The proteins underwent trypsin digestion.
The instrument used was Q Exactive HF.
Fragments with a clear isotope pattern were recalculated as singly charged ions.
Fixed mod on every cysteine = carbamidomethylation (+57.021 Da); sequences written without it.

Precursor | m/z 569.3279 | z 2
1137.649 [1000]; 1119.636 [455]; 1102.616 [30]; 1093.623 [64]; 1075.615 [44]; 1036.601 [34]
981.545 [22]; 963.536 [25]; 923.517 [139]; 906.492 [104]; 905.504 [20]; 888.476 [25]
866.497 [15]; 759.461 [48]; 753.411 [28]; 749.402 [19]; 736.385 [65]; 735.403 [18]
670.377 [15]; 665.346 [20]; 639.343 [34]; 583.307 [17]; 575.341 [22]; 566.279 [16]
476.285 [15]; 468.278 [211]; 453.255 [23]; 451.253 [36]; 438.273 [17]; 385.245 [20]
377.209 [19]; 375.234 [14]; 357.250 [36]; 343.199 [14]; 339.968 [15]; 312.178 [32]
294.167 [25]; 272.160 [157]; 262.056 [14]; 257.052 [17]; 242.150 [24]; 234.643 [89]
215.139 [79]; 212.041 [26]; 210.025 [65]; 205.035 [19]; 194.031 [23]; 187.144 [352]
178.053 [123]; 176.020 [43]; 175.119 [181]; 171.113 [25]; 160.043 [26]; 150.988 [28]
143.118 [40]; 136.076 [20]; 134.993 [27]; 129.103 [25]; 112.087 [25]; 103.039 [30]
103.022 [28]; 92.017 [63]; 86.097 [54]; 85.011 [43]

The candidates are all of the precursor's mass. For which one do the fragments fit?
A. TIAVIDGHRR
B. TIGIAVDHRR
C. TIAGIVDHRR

The answer is TIGIAVDHRR, option B.

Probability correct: 98%
Identified fragments: {"86.097": "Imm-L/I", "112.087": "Imm-R-NH3", "175.119": "y1+", "187.144": "a2+", "215.139": "b2+", "242.150": "internal-GIA", "272.160": "b3+", "357.250": "a4+", "377.209": "y6++", "385.245": "b4+", "438.273": "b5-H2O+", "451.253": "y3-NH3+", "453.255": "y8-H2O++", "468.278": "y3+", "566.279": "y4-NH3+", "583.307": "y4+", "665.346": "y5-NH3+", "670.377": "b7+", "735.403": "y6-H2O+", "736.385": "y6-NH3+", "753.411": "y6+", "866.497": "y7+", "905.504": "y8-H2O+", "906.492": "y8-NH3+", "923.517": "y8+", "963.536": "b9+", "1036.601": "y9+", "1137.649": "prec+"}